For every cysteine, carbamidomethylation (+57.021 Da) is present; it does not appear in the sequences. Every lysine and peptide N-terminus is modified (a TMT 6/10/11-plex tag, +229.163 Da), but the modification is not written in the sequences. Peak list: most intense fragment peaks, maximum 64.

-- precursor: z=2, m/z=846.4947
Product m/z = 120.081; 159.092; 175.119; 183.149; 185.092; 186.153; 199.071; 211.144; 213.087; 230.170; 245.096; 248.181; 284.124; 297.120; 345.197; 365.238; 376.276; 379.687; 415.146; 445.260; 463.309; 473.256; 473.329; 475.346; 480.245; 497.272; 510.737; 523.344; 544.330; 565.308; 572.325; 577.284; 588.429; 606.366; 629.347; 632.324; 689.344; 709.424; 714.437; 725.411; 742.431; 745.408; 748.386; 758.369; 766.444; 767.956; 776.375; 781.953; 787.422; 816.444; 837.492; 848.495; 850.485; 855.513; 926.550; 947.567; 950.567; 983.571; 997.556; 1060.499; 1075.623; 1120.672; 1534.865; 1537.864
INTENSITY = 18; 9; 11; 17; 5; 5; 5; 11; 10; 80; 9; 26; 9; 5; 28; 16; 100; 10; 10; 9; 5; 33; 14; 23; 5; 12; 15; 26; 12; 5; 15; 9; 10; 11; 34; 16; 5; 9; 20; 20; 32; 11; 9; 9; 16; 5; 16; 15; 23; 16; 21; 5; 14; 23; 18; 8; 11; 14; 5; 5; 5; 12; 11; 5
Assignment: DQVGILAGWFK, probability 99%
Modifications: only the fixed ones
Chemical formula: C75[13C]8H128N16[15N]2O19
Monoisotopic mass: 1690.9812 Da
Bonds covered: 10 of 10
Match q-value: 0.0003
Source protein: Protein Smaug homolog 2 (SAMD4B, Q5PRF9)
Residues: 5-15
Residues the ladder does not order: none
Fragment matches: 376.28 y_1 | 523.34 y_2 | 709.42 y_3 | 766.44 y_4 | 950.57 y_6 | 1120.67 y_8 | 345.20 b_1 | 473.26 b_2 | 572.33 b_3 | 629.35 b_4 | 742.43 b_5 | 855.51 b_6 | 926.55 b_7 | 983.57 b_8 | 725.41 b_5-17 | 445.26 a_2 | 544.33 a_3 | 714.44 a_5 | 120.08 imm(F) | 159.09 imm(W) | 230.17 intact tag

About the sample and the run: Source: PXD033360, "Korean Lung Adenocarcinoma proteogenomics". Species: Homo sapiens. Conditions of this sample: material: lung tissue; clinical group: never-smoker lung adenocarcinoma without EGFR or ALK alteration; extract: tryptic peptides, high-pH reversed-phase fraction, global proteome; fraction: 22. Protease for the digest: trypsin. Instrument used: Q Exactive. Fragmentation used: HCD.